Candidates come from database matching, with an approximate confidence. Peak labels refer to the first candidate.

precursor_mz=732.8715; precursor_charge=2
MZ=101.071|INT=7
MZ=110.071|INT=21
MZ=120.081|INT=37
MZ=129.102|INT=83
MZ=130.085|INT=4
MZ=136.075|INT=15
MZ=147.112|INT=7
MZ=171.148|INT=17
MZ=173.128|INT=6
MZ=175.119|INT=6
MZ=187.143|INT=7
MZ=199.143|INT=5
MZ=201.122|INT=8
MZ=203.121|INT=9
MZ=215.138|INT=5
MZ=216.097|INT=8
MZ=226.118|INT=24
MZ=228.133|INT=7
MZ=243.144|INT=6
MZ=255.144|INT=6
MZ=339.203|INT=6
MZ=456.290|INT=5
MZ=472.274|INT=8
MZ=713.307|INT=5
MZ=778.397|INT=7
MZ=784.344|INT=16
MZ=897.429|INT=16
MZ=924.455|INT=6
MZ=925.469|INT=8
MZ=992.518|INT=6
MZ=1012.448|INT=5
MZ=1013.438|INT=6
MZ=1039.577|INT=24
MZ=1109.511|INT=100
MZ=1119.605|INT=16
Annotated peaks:
175.119  y1 +R
713.307  y5
784.344  y6 +A
897.429  y7 +I
1012.448  y8 +D
1109.511  y9 +P
228.133  b2 +LN
339.203  b3-NH3
120.081  immonium F
Suggested sequence: LNKPDIAIEC[Methylthio]FR (confidence 0.99)
Mods: methylthio (MMTS) blocking on C10
Molecular formula: C64H105N17O18S2
Calculated mass: 1463.7265 Da
Error: +1.3 ppm
Bond coverage: 7 of 11
From protein: Coatomer subunit alpha (COP1, P53622)
Location: 1003-1014
Species: Saccharomyces cerevisiae
Measured neutral mass: 1463.728 Da
Order not shown by the fragments: L1-N2, I8-F11

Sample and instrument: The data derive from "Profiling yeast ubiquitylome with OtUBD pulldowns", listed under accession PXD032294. The biological material was derived from Saccharomyces cerevisiae. Conditions of this sample: material: whole cell lysate, affinity pulldown eluate; medium: YPD; time: mid-exponential phase. Digested with trypsin. The peptides were measured on Q Exactive.